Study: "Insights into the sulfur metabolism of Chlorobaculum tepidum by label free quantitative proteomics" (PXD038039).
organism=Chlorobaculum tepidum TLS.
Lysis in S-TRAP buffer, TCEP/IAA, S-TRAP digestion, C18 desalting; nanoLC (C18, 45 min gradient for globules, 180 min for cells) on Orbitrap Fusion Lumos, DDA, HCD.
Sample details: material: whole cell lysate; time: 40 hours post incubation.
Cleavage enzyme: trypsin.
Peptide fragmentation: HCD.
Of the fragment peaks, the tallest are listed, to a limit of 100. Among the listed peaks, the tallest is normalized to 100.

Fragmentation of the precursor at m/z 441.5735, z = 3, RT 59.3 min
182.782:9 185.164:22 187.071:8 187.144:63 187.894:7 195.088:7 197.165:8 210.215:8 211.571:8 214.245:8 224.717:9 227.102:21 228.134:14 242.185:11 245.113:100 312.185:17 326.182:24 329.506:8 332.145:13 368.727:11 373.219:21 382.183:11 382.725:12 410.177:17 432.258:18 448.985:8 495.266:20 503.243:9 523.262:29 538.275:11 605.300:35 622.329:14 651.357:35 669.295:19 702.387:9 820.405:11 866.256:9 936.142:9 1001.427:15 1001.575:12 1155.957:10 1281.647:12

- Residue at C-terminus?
  E, that is, glutamate.

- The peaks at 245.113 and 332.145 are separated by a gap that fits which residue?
  The two peaks differ by 87.032; this matches serine (S), residue mass 87.032.

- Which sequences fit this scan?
  LKAGSGHIVQSPE
Conf.: 99%

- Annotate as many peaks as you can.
  227.102	y_2-H2O
242.185	b_2
245.113	y_2
326.182	b_7++
332.145	y_3
382.725	b_8++
432.258	b_9++
651.357	b_7

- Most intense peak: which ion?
  The peak at m/z 245.113 comes from y_2, that is, the last 2 residues (PE), charge 1+.

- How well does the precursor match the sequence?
  The theoretical value, m/z 441.5736, yields a relative error of -0.3 ppm.

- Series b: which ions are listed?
  b2, b7, b8 and b9.

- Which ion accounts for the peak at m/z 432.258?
  The m/z 432.258 peak is b_9++, meaning the first 9 residues (LKAGSGHIV), charge 2+.